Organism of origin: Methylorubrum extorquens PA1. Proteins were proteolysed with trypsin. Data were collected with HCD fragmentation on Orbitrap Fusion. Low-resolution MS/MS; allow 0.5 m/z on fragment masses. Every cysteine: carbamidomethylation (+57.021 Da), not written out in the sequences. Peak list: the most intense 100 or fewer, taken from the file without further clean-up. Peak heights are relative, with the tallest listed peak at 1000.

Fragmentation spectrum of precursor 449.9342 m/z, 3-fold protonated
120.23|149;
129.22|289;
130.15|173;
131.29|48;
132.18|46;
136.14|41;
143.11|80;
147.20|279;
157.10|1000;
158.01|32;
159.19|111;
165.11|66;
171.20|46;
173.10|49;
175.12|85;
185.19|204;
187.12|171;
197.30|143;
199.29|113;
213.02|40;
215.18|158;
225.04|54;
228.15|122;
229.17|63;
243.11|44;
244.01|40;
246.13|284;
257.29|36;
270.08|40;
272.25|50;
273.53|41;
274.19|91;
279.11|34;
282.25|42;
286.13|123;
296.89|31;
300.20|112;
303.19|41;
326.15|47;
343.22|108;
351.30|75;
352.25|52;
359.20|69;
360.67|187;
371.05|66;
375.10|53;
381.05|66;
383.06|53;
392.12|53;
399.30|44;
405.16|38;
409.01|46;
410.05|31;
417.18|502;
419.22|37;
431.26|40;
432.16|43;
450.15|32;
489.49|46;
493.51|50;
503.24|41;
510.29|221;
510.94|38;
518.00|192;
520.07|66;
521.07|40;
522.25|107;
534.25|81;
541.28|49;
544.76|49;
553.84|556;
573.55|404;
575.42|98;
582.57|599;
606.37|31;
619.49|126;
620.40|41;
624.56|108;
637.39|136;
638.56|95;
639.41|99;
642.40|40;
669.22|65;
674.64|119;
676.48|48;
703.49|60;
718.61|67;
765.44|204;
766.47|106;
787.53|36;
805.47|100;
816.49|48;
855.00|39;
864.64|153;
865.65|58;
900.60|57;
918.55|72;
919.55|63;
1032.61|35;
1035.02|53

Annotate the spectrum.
[(147.20, "y1"), (246.13, "y2"), (522.25, "y4"), (637.39, "y5"), (765.44, "y6"), (864.64, "y7"), (489.49, "y8 2+"), (518.00, "y9 2+"), (582.57, "y10 2+"), (185.19, "b2"), (129.22, "y1-H2O"), (228.15, "y2-H2O"), (573.55, "y10-H2O 2+"), (157.10, "a2"), (286.13, "a3"), (343.22, "a4"), (136.14, "Imm-Y"), (766.47, "y6 iso1"), (865.65, "y7 iso1")]

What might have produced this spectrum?
AIEGIVKDYLVK (prob. 0.99)

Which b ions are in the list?
b2.

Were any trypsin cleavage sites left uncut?
1 missed, following K7.